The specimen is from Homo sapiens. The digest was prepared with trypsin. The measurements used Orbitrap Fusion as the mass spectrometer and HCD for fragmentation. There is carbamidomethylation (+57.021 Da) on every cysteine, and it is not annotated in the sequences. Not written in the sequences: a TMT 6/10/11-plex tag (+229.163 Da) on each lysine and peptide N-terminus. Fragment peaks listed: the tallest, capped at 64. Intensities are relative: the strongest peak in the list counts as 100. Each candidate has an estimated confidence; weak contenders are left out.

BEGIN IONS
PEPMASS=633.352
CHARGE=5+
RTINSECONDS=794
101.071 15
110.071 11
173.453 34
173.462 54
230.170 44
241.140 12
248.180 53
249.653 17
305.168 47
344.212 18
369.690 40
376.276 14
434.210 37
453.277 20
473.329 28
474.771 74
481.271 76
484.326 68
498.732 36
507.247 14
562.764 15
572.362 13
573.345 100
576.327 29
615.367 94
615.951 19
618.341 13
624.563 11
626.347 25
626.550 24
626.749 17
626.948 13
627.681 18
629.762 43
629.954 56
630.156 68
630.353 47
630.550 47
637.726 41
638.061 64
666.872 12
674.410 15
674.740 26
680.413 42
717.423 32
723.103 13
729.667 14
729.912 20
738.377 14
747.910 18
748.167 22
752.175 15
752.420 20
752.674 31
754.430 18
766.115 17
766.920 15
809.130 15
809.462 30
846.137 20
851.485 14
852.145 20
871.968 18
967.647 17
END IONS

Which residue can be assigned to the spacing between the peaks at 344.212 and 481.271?
A difference of 137.059 is observed; it matches histidine (H), residue mass 137.059.

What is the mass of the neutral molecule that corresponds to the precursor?
The m/z less the proton mass (1.00728), all multiplied by 5, is 3161.724 Da.

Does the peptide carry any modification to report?
No.

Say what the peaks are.
101.071 -> Imm-Q | 110.071 -> Imm-H | 230.170 -> intact tag | 241.140 -> b2++ | 305.168 -> b3++ | 344.212 -> b1+ | 369.690 -> b4++ | 376.276 -> y1+ | 434.210 -> b5++ | 453.277 -> a2+ | 481.271 -> b2+ | 484.326 -> y4++ | 498.732 -> b6++ | 562.764 -> b7++ | 629.762 -> precursor-H2O^5 | 629.954 -> precursor-NH3^5 | 630.156 -> precursor-NH3^5 M+1 | 630.353 -> precursor-NH3^5 M+2 | 630.550 -> precursor-NH3^5 M+3 | 637.726 -> y10+++ | 638.061 -> y10+++ M+1 | 680.413 -> y11+++ | 723.103 -> y12+++ | 738.377 -> b4+ | 766.115 -> y13+++ | 809.130 -> y14+++ | 809.462 -> y14+++ M+1 | 852.145 -> y15+++ | 967.647 -> y4+

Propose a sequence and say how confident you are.
NHQEEEQQSEEKLQPHKK (99%)

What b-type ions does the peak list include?
b1, b2, b3, b4, b5, b6 and b7.

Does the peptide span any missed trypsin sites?
Cleavage did not occur after K12 and K17; the total is 2.